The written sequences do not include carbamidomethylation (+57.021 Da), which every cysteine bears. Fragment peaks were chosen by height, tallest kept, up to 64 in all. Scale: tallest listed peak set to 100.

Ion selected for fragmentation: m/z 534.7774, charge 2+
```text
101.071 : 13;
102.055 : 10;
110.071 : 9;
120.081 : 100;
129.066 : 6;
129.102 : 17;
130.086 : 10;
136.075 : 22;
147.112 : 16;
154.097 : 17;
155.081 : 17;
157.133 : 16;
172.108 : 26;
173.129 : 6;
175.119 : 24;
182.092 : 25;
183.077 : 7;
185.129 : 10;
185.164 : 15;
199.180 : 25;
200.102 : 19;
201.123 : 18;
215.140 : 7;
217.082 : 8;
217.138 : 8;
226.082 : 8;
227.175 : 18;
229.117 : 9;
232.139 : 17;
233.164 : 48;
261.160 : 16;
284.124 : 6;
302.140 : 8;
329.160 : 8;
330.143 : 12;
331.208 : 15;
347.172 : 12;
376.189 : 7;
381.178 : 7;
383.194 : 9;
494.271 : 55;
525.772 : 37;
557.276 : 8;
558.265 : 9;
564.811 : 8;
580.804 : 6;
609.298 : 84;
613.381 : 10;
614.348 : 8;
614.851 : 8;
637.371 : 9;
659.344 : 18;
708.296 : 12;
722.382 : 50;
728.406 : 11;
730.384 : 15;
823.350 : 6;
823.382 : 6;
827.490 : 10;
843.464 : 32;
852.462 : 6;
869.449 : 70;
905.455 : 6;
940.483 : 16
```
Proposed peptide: QAFLDYVGR, probability 99%
Modifications: none
Elemental formula: C49H73N13O14
Monoisotopic mass: 1067.5400 Da
Mass error: +0.2 ppm
Bonds covered: 8 of 8
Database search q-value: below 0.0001
Precursor neutral mass: 1067.540 Da
Ions assigned: {"a1": 101.071, "imm(F)": 120.081, "imm(Y)": 136.075, "a2": 172.108, "y1": 175.119, "b2-18": 182.092, "b2-17": 183.077, "b2": 200.102, "internal LD-28": 201.123, "internal LD": 229.117, "y2": 232.139, "internal FL-28": 233.164, "internal FL": 261.160, "b3-18": 329.160, "b3-17": 330.143, "y3": 331.208, "b3": 347.172, "internal FLD": 376.189, "y4": 494.271, "prec-18^2+": 525.772, "b5-18": 557.276, "y5": 609.298, "y6": 722.382, "y7": 869.449, "y8": 940.483}

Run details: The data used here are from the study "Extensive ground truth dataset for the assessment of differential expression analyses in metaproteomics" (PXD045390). Proteins were subjected to digestion with trypsin. Spectra were recorded on Orbitrap Exploris 480 using HCD fragmentation.